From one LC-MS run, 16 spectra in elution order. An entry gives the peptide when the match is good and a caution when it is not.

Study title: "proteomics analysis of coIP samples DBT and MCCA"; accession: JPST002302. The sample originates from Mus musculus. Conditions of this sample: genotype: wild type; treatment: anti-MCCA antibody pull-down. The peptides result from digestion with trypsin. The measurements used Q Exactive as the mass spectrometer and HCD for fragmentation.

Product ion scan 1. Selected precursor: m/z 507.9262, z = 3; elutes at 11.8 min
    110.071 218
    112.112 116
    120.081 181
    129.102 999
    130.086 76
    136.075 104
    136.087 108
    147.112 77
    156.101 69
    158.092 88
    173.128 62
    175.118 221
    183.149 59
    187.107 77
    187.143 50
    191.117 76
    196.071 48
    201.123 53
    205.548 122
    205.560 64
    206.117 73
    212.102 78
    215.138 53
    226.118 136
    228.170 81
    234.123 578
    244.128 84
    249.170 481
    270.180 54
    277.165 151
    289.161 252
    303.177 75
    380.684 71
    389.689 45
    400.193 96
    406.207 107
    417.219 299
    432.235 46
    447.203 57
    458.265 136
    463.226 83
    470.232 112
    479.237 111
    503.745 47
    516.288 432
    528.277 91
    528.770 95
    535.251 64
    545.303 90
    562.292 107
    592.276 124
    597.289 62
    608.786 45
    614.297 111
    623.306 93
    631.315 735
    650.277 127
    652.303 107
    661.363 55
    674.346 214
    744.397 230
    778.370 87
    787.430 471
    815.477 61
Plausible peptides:
* (+26.02)-IHEEDKIDVQGGR | high, 85%
* anything else | very low, 15%
Precursor error: -1.0 ppm | Bond coverage: 10 of 12 | Protein: Titin (Ttn, A2ASS6) | Order not shown by the fragments: I1-H2
Annotated peaks:
mz,ion
631.32,y6
249.17,a2
516.29,y5
417.22,y4
289.16,y3
744.40,y7
175.12,y1
110.07,immonium H
277.17,b2
650.28,b5
112.11,a1
406.21,b3
400.19,y4-17
623.31,y11^2
158.09,y1-17
778.37,b6
244.13,int. DK
380.68,b6-18^2
535.25,b4
503.75,b8^2
389.69,b6^2

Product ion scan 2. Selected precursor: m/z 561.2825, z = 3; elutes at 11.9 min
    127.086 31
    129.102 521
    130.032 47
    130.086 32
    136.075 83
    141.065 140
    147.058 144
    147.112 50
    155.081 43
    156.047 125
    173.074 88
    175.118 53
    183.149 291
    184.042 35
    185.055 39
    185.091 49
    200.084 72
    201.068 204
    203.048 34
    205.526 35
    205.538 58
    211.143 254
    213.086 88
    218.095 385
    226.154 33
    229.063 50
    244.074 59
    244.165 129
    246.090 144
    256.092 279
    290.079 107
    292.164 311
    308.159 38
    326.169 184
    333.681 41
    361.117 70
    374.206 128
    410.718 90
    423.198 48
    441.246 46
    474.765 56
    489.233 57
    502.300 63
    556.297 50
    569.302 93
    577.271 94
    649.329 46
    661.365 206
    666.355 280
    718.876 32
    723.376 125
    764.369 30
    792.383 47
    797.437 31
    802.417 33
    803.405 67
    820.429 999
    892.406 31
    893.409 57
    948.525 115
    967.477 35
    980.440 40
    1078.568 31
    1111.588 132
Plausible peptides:
* AC(+71.04)DPIYKPGPPNNPK | moderate, 75%
* anything else | very low, 25%
Annotated peaks:
mz,ion
820.43,y8
129.10,y1-18
218.10,a2
292.16,int. YK
183.15,int. PI-28
666.36,y6
211.14,int. PI
661.37,y12^2
326.17,int. DPI
246.09,b2
1111.59,y10
244.17,y2
374.21,int. PIY
723.38,y7
948.53,y9
290.08,int. C(+71.04)D
577.27,int. PGPPNN
569.30,y5
410.72,y8^2
213.09,int. DP
136.08,immonium Y
361.12,b3
803.41,y8-17
502.30,int. PIYK
489.23,int. DPIY
474.77,y9^2
556.30,y10^2
147.11,y1
185.09,int. DP-28
423.20,b7-17^2
441.25,y12^3
649.33,y6-17
155.08,int. PG
333.68,y6^2
226.15,y2-18
718.88,y13^2
130.09,y1-17
127.09,int. PG-28

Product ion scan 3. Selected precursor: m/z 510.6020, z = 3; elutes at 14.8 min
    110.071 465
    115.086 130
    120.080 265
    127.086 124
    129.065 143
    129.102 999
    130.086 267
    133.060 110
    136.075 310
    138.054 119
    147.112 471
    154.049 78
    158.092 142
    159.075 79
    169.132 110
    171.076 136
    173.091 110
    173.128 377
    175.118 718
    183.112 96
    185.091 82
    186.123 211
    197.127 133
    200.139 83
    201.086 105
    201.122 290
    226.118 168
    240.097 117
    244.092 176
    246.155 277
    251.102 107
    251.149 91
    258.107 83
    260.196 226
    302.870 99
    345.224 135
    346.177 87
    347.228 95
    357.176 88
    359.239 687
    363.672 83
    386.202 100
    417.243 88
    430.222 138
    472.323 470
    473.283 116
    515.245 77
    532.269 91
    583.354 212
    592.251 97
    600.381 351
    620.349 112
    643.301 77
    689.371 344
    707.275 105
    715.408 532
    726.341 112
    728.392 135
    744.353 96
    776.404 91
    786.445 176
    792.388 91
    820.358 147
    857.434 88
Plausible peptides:
* GKAEQ(+0.98)QTADQLLAR | high, 90%
* GKAEQQ(+0.98)TADQLLAR | very low, 5%
Localization is not certain.
Elemental formula: C63H108N20O24 | Precursor error: -0.2 ppm | Bond coverage: 11 of 13 | Protein: Laminin subunit gamma-1 (Lamc1, P02468) | Order not shown by the fragments: G1-K2, A3-E4
Annotated peaks under the best match:
mz,ion
175.12,y1
359.24,y3
715.41,y6
472.32,y4
600.38,y5
246.16,y2
120.08,b3-18^2
583.35,y5-17
186.12,b2
786.45,y7
158.09,y1-17
726.34,b7-18
386.20,b4
744.35,b7
357.18,int. DQL
363.67,b7-18^2
185.09,b4-17^2
643.30,b6
515.25,b5

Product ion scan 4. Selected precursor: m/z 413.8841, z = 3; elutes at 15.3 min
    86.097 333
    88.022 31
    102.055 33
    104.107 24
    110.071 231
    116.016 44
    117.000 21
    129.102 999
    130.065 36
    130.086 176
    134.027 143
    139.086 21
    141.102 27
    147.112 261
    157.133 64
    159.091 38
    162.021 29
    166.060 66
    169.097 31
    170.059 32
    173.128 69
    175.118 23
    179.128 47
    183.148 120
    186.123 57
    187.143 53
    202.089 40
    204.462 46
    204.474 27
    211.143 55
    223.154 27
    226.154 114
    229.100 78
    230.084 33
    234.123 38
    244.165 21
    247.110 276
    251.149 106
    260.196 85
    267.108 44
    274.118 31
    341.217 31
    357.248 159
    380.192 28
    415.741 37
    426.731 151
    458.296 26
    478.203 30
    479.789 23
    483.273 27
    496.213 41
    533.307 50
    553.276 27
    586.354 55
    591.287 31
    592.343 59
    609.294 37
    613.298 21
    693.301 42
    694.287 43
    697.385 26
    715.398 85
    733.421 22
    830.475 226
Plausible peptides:
* KLRFFC(+57.02)DPR picked at isotope +1 | very low, 25%
* anything else | moderate, 75%
Annotated peaks:
mz,ion
86.10,immonium L/I
426.73,b6^2
694.29,y5
274.12,y4^2
175.12,y1

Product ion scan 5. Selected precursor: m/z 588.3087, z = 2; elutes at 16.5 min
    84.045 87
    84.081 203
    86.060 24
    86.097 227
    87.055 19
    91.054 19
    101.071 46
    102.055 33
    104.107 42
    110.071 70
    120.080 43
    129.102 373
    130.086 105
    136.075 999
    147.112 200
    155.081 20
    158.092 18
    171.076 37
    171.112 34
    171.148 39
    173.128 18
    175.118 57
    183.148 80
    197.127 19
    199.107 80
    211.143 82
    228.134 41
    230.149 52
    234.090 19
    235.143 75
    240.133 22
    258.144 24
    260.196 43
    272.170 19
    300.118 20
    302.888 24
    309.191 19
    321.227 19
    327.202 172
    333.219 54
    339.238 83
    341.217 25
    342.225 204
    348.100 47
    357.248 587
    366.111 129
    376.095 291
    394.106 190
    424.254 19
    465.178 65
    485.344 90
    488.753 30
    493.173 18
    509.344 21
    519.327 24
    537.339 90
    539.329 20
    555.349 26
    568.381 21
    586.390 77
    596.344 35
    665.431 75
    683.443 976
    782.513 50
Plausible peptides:
* C(+39.99)SYVPTKPIK | moderate, 70%
* anything else | very low, 30%
Annotated peaks:
mz,ion
136.08,immonium Y
683.44,y6
357.25,y3
129.10,y1-18
376.10,b3-18
86.10,immonium L/I
342.23,y6^2
84.08,immonium K-17
147.11,y1
394.11,b3
327.20,int. PTK
366.11,a3
130.09,y1-17
485.34,y4
537.34,int. PTKPI
339.24,y3-18
211.14,int. PI
183.15,int. PI-28
199.11,int. PT
586.39,y5
665.43,y6-18
465.18,a4
333.22,y6-18^2
230.15,int. TK
782.51,y7
260.20,y2
171.11,int. PT-28
568.38,y5-18
309.19,int. PTK-18
424.25,int. PTKP
197.13,int. VP
493.17,b4

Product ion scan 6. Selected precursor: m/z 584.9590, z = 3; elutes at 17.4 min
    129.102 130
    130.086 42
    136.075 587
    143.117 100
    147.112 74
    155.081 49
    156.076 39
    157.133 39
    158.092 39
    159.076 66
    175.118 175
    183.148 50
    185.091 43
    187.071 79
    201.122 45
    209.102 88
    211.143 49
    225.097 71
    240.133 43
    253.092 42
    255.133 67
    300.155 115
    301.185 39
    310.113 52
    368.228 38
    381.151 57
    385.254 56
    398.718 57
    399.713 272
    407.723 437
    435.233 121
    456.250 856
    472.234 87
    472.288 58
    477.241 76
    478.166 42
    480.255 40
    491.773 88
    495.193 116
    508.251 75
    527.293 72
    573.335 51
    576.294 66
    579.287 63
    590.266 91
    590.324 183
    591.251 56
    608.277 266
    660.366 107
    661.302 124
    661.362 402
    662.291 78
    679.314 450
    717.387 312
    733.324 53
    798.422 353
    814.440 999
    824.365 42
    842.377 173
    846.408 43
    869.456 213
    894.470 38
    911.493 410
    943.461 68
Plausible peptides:
* N(+0.98)HGANLAYPPGSTSPIR | very high, 98%
Elemental formula: C76H117N23O25 | Precursor error: -2.2 ppm | Bond coverage: 14 of 16 | Protein: Basement membrane-specific heparan sulfate proteoglycan core protein (Hspg2, E9PZ16) | Order not shown by the fragments: N1-H2, P15-I16
Annotated peaks:
mz,ion
814.44,y8
456.25,y9^2
136.08,immonium Y
679.31,b7
407.72,y8^2
911.49,y9
717.39,y7
608.28,b6
175.12,y1
842.38,b8
661.30,b7-18
495.19,b5
660.37,y6
590.27,b6-18
662.29,b7-17
225.10,a2
579.29,parent-17^3
472.29,y4
381.15,b4
398.72,y8-18^2
385.25,y3
591.25,b6-17
310.11,b3
573.34,y5
183.15,int. PI-28
211.14,int. PI
155.08,int. PG
185.09,int. SP
253.09,b2
824.37,b8-18
478.17,b5-17
158.09,y1-17
368.23,y3-17
894.47,y9-17

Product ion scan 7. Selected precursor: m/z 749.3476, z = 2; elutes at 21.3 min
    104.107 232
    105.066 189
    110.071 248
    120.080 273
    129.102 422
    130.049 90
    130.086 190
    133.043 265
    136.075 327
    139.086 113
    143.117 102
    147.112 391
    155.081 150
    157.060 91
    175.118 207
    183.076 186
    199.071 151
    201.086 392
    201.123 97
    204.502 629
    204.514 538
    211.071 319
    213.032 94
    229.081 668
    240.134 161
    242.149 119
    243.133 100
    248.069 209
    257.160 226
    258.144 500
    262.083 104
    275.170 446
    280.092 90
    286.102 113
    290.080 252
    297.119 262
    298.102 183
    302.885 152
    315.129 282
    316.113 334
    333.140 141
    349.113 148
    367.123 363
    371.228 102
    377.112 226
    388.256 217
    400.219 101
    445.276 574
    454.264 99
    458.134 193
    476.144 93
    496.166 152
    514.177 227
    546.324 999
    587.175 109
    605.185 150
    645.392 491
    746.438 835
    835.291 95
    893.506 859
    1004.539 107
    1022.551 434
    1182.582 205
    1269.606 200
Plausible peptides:
* (+42.01)-ADSC(+57.02)EFTVTGLQK | high, 90%
Elemental formula: C63H100N16O24S | Precursor error: -0.7 ppm | Bond coverage: 11 of 12 | Protein: Titin (Ttn, A2ASS6) | Order not shown by the fragments: A1-D2
Annotated peaks:
mz,ion
546.32,y5
893.51,y8
746.44,y7
229.08,b2
445.28,y4
258.14,y2-17
645.39,y6
275.17,y2
1022.55,y9
129.10,y1-18
201.09,a2
147.11,y1
316.11,b3
211.07,b2-18
120.08,immonium F
133.04,immonium C(cam)
290.08,int. C(+57.02)E
257.16,y2-18
377.11,int. SC(+57.02)E
388.26,y3
248.07,int. SC(+57.02)
1182.58,y10
1269.61,y11
458.13,b4-18
130.09,y1-17
298.10,b3-18
605.19,b5
242.15,int. LQ
587.18,b5-18
1004.54,y9-18
262.08,int. C(+57.02)E-28
371.23,y3-17
400.22,int. TGLQ
201.12,int. TV
835.29,b7-18
476.14,b4

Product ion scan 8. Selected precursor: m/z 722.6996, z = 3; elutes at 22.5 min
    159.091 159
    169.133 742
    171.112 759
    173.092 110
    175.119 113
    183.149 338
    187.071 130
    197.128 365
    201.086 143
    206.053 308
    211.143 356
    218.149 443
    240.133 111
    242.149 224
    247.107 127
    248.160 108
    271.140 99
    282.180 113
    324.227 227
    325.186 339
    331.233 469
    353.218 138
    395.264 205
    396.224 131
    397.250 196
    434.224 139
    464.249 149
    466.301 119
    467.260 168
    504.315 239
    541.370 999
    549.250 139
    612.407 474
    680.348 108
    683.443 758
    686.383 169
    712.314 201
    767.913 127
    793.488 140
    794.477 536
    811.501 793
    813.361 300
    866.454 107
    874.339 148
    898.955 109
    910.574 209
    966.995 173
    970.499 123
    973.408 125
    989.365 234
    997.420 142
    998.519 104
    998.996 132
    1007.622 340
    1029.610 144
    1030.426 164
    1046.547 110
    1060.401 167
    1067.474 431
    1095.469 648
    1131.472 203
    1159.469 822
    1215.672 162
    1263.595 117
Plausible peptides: unknown

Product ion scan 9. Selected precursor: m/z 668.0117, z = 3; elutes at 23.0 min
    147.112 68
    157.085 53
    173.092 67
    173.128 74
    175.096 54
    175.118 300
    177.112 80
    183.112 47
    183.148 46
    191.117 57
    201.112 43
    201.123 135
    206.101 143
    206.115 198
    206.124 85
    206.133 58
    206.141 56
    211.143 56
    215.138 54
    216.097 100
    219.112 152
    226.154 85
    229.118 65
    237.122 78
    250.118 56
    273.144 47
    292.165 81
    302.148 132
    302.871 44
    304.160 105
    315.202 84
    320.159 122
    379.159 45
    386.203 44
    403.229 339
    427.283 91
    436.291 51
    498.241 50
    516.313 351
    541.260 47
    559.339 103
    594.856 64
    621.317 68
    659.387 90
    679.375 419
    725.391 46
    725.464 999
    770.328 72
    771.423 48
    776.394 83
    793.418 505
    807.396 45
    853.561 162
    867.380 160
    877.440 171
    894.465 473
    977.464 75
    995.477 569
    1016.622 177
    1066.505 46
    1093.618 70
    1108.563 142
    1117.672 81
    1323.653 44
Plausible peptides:
* KPPLQDGGSDITNYIVER | very high, 99%
Elemental formula: C87H140N24O30 | Precursor error: -1.7 ppm | Bond coverage: 11 of 17 | Protein: Titin (Ttn, A2ASS6) | Peptide ends: one end was not made by the enzyme | Order not shown by the fragments: K1-P2, P3-L4, Q5-D6, S9-D10, T12-N13
Annotated peaks:
mz,ion
995.48,b10
793.42,b8
894.47,y7
679.38,b6
516.31,y4
403.23,y3
175.12,y1
877.44,y7-17
1108.56,b11
201.12,int. DI-28
304.16,y2
216.10,int. TN
226.15,b2
776.39,b8-17
977.46,b10-18
229.12,int. DI
211.14,int. PL
215.14,int. IT
436.29,b4
498.24,b10^2
183.15,int. PL-28
379.16,int. TNY
1323.65,b13
386.20,y3-17

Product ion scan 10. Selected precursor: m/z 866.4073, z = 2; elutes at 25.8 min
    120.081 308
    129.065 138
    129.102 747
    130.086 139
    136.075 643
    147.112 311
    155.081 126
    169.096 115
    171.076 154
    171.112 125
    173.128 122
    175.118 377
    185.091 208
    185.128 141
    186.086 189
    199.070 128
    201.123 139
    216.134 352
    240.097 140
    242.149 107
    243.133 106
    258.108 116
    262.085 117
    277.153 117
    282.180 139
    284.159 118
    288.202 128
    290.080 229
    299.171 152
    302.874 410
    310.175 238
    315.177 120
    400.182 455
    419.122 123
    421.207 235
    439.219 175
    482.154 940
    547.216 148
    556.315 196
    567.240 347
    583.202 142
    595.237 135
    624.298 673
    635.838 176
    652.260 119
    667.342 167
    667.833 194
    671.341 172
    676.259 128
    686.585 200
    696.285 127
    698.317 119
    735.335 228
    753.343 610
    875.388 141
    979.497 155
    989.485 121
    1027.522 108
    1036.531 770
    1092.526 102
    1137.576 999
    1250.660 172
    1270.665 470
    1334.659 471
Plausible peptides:
* SKC(+47.98)DITGLIEGQEYK | high, 85%
* anything else | very low, 15%
Elemental formula: C72H118N18O29S | Precursor error: -1.9 ppm | Bond coverage: 9 of 14 | Protein: Titin (Ttn, A2ASS6) | Order not shown by the fragments: S1-K2, C3-D4, G7-I9, G11-Q12
Annotated peaks:
mz,ion
1137.58,y10
482.15,b4
1036.53,y9
129.10,y1-18
624.30,y5
136.08,immonium Y
753.34,y6
216.13,b2
567.24,a5
147.11,y1
310.18,y2
421.21,y3-18
735.34,y6-18
186.09,int. GQ
439.22,y3
1250.66,y11
240.10,int. QE-18
130.09,y1-17
595.24,b5
696.29,b6
171.11,int. GL
258.11,int. QE
243.13,int. IE

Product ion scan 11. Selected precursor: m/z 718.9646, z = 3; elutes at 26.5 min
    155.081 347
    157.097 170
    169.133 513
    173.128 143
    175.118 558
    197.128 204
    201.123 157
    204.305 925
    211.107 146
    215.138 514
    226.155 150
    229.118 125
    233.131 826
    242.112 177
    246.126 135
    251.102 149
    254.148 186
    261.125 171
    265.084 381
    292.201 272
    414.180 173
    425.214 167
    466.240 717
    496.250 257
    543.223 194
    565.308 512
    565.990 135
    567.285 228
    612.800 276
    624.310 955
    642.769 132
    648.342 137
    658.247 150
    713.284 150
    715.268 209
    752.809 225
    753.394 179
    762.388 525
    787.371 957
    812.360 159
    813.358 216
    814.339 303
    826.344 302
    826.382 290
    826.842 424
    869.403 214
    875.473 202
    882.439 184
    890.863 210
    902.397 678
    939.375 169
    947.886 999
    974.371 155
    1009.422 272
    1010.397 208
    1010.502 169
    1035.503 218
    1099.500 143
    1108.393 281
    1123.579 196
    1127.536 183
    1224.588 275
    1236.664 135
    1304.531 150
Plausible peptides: unassigned

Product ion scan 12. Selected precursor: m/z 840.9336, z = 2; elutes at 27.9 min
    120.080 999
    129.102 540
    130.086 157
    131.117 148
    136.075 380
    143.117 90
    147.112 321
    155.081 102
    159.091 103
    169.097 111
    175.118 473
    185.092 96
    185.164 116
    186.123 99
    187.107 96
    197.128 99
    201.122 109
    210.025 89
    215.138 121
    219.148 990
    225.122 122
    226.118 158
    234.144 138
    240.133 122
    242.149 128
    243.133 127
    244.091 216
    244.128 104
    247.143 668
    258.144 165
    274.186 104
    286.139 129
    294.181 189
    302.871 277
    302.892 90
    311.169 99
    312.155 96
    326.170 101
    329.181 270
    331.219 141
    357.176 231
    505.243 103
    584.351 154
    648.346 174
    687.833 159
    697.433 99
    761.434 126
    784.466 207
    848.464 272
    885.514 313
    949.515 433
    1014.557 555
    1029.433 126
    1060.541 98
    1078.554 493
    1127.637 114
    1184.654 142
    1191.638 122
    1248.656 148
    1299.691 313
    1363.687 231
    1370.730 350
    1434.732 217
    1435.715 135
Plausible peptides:
* FVAN(+0.98)GIETSIQM(+15.99)VVR | high, 90%
Elemental formula: C73H121N19O24S | Precursor error: -1.6 ppm | Bond coverage: 11 of 14 | Protein: Obscurin (Obscn, A2AAJ9) | Order not shown by the fragments: F1-V2, Q11-V13
Annotated peaks:
mz,ion
120.08,immonium F
219.15,a2
247.14,b2
1014.56,y9-64
1078.55,y9
175.12,y1
949.52,y8
1370.73,y13-64
885.51,y8-64
1299.69,y12-64
848.46,y7
329.18,int. SIQ
357.18,int. AN(+0.98)GI
1363.69,y12
1434.73,y13
244.09,int. AN(+0.98)G
784.47,y7-64
648.35,y5
584.35,y5-64
1248.66,y11
1184.65,y11-64
286.14,int. VAN(+0.98)
761.43,y6
1191.64,y10
1127.64,y10-64
274.19,y2
311.17,int. SIQ-18
697.43,y6-64
1060.54,y9-18

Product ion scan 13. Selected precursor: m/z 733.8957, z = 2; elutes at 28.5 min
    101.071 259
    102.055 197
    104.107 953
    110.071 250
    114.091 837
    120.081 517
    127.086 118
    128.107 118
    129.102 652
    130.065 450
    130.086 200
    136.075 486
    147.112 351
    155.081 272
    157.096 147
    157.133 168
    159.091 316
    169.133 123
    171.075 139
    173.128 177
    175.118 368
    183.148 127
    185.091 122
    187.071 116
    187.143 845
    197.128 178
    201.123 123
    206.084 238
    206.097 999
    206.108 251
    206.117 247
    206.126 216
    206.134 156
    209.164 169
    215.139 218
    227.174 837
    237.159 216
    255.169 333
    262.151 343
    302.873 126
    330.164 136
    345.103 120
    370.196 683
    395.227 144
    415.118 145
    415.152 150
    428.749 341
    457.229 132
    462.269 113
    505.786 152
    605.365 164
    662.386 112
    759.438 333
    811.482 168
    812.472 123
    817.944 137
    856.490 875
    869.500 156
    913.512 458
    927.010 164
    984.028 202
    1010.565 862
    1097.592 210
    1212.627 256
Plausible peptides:
* (+42.01)-VLDSPGPPGPITFK | high, 85%
* anything else | very low, 15%
Elemental formula: C69H107N15O20 | Precursor error: -3.3 ppm | Bond coverage: 10 of 13 | Protein: Titin (Ttn, A2ASS6) | Order not shown by the fragments: V1-L2, P10-I11, T12-F13
Annotated peaks:
mz,ion
856.49,y8
1010.57,y10
187.14,int. IT-28
114.09,a1
227.17,a2
370.20,b3
129.10,y1-18
120.08,immonium F
913.51,y9
147.11,y1
428.75,y8^2
255.17,b2
759.44,y7
155.08,int. PG
1212.63,y12
215.14,int. IT
237.16,b2-18
1097.59,y11
130.09,y1-17
197.13,int. IT-18
605.37,y5
505.79,y10^2
157.10,int. SP-28
395.23,y3
457.23,b4
185.09,int. SP
127.09,int. PG-28
462.27,int. PPGPI
662.39,y6

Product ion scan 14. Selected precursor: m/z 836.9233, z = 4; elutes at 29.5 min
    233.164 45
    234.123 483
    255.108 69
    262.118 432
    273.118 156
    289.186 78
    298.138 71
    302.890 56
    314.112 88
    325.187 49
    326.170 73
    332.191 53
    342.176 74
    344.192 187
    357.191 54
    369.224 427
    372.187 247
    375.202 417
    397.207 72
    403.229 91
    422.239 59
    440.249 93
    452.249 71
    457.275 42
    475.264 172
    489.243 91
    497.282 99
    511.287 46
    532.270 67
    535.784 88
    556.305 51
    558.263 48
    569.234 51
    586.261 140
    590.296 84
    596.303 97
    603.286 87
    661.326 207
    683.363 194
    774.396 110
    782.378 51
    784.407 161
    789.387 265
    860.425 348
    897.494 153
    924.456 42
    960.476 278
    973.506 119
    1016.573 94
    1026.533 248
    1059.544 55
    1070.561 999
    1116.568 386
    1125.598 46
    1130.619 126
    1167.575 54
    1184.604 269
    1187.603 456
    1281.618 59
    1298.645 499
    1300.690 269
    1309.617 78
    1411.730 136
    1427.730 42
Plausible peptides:
* DPIAKPSPPINPEAIDTTC(+57.02)NSVELTWQPPR picked at isotope +1 | high, 85%
* anything else | very low, 15%
Elemental formula: C147H231N39O48S | Bond coverage: 12 of 29 | Protein: Titin (Ttn, A2ASS6) | Order not shown by the fragments: D1-I3, K5-P9, P12-S21, P28-R30
Annotated peaks:
mz,ion
369.22,y3
1026.53,y8
683.36,y5
784.41,y6
897.49,y7
1130.62,b11
497.28,y4
1016.57,b10
1309.62,y23-17^2
326.17,b3
397.21,b4
452.25,b9^2
1125.60,y9

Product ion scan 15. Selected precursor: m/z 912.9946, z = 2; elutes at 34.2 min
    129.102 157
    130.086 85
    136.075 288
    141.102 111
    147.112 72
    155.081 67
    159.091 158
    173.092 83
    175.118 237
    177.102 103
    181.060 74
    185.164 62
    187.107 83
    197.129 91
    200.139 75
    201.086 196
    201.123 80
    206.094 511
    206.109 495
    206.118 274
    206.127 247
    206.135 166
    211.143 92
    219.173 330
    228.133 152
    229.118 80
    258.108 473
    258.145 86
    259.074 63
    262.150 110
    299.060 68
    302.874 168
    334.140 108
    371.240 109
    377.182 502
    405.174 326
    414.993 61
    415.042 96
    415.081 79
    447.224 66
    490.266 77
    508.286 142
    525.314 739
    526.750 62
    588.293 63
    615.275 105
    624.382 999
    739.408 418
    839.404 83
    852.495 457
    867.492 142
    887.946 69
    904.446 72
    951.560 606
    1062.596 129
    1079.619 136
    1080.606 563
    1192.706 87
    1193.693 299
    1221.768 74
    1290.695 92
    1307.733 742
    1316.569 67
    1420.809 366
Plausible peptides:
* AEGFINLQ(+0.98)VIDVPGPVR | moderate, 80%
* AEGFIN(+0.98)LQVIDVPGPVR | very low, 20%
Localization is not certain.
Protein: Titin (Ttn, A2ASS6)
Annotated peaks under the best match:
mz,ion
624.38,y6
1307.73,y12
525.31,y5
951.56,y9
1080.61,y10
377.18,a4
258.11,b3
852.50,y8
739.41,y7
1420.81,y13
405.17,b4
1193.69,y11
175.12,y1
201.09,b2
228.13,int. IN
508.29,y5-17
1062.60,y10-18
371.24,y3
334.14,int. EGF
615.28,b6-17
1290.70,y12-17
197.13,int. VP
173.09,a2
229.12,int. Q(+0.98)V
201.12,int. Q(+0.98)V-28
200.14,int. IN-28
155.08,int. PG
447.22,int. EGFI

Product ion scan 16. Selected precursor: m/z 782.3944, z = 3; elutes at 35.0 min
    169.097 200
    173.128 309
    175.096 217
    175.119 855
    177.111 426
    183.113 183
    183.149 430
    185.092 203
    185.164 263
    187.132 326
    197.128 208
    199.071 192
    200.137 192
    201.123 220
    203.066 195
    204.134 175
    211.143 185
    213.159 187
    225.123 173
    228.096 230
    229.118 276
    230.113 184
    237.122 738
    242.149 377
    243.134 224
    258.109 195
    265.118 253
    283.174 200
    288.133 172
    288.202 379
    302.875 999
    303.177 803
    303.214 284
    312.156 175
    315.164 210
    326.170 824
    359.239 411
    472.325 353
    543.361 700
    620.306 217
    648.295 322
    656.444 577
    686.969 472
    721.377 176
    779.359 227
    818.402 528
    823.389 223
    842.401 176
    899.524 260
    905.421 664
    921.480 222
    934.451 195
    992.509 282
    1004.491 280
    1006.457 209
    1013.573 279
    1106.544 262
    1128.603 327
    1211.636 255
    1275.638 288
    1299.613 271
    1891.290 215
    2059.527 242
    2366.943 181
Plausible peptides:
* GSTPLDVAAASVM(+15.99)DNNELALALR picked at isotope +1 | high, 90%
Elemental formula: C98H166N28O36S | Bond coverage: 10 of 22 | Protein: Ryanodine receptor 2 (Ryr2, E9Q401) | Order not shown by the fragments: G1-V12, N16-E17
Annotated peaks:
mz,ion
175.12,y1
326.17,int. PLD
543.36,y5
656.44,y6
359.24,y3
288.20,y2
242.15,int. VAA
472.33,y4
1128.60,y10
1275.64,y11
992.51,y19-18^2
1013.57,y9
899.52,y8
1211.64,y11-64
228.10,b3-18
230.11,int. AAS